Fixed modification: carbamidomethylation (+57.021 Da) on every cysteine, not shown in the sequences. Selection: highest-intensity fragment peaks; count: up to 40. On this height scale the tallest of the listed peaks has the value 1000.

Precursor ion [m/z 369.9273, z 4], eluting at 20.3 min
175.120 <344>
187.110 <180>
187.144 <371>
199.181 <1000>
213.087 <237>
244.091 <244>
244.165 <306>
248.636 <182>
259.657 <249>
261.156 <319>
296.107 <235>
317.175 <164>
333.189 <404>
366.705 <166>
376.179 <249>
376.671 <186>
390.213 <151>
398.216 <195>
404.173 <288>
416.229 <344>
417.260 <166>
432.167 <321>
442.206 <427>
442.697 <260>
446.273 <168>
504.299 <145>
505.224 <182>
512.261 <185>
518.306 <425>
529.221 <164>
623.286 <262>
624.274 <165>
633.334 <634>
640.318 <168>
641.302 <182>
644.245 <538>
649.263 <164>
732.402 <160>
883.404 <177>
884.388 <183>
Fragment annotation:
- 417.260: y3 +NRK
- 518.306: y4 +T
- 259.657: y4²⁺
- 633.334: y5 +D
- 317.175: y5²⁺
- 732.402: y6 +V
- 366.705: y6²⁺
Ranked matches: {"TDRCPDVDTNRK": "90%"}
PTMs: only the fixed ones
Precursor mass error: +0.9 ppm
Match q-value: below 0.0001
Source protein: Transferrin-like domain-containing protein (A0A8R2AJ17)
Location: 149-160
Protein's organism: Bombyx mori
Further peaks fit a co-eluting peptide: LIDQQNHNK (3+, m/z 370.53): y2 261.156, y3 398.216, y4 512.261, y5 640.318, y7 883.404

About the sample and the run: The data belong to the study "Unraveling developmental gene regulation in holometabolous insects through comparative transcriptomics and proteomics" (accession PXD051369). Taxon: Bombyx mori. Conditions of this sample: material: whole animal; time: pupa, day 3 post-pupation; stage: pupa. The protein sample was treated with trypsin for digestion. Fragmentation was carried out by HCD, with Orbitrap Exploris 480 as the instrument.